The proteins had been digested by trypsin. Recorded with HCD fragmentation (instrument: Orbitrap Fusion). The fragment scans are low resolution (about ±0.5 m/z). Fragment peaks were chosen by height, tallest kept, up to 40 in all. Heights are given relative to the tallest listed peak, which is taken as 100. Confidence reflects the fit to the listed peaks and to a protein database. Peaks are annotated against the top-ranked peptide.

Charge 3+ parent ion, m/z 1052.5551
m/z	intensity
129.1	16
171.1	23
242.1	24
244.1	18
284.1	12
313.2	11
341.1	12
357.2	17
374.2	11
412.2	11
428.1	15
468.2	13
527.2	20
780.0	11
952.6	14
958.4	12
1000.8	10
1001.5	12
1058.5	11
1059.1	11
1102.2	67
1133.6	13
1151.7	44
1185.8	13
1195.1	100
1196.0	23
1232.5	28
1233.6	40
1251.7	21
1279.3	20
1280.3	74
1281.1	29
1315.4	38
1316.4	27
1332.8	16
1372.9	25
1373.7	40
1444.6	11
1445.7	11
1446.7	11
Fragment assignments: y3 +VQK 374.2, y11 1232.5, y13 +LV 1444.6, y18++ 1000.8, y19++ +D 1058.5, y25++ 1315.4, y26++ +D 1372.9, y27+++ +Q 958.4, b2 +VA 171.1, b3 +L 284.1, b4 +Q 412.2, b5 +D 527.2, y1-H2O 129.1, y3-NH3 357.2, y22-H2O++ 1185.8, y13 isotope 1445.7
Potential peptides:
1. VALQDAGLSVSDIDDVILVGGQTRMPMVQK [90%]
PTMs: none
Theoretical neutral mass: 3154.6366 Da
Explained intensity: 29%
Backbone bonds with an ion: 9 of 29
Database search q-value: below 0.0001
Precursor neutral mass: 3154.643 Da
Residues the ladder does not order: V1-A2, A6-S11, I13-I17, L18-V19, G20-M27, V28-K30